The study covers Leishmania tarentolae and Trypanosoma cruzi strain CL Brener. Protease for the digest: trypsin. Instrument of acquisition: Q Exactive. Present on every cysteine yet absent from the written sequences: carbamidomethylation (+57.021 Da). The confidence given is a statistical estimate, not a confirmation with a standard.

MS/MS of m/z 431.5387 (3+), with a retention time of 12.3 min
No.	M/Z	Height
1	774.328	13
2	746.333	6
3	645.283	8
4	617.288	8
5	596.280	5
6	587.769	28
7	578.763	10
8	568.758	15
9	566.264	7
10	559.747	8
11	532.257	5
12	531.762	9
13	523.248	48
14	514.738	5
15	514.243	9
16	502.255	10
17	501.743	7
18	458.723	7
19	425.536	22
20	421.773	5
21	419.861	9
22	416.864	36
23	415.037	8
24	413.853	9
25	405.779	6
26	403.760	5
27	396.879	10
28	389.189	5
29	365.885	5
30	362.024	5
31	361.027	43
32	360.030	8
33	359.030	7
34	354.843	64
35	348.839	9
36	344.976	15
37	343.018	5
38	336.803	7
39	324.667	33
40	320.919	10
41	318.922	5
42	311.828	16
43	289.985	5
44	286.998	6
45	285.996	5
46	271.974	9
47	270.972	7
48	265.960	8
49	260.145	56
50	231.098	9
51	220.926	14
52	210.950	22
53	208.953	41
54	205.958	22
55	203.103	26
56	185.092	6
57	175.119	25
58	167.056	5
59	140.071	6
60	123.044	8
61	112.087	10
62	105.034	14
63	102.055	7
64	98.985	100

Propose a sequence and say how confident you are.
TEEREEGMRR (confidence 99%)

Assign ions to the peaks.
102.055 -> immonium E, 112.087 -> immonium R-NH3, 175.119 -> y1, 203.103 -> a2, 231.098 -> b2, 260.145 -> y4^2, 311.828 -> y7^3, 324.667 -> y5^2, 354.843 -> y8^3, 389.189 -> y6^2, 425.536 -> prec-H2O^3, 458.723 -> y7-NH3^2, 502.255 -> y4-NH3, 523.248 -> y8-NH3^2, 531.762 -> y8^2, 559.747 -> b9^2, 587.769 -> y9-NH3^2, 596.280 -> y9^2, 617.288 -> a5, 645.283 -> b5, 746.333 -> a6, 774.328 -> b6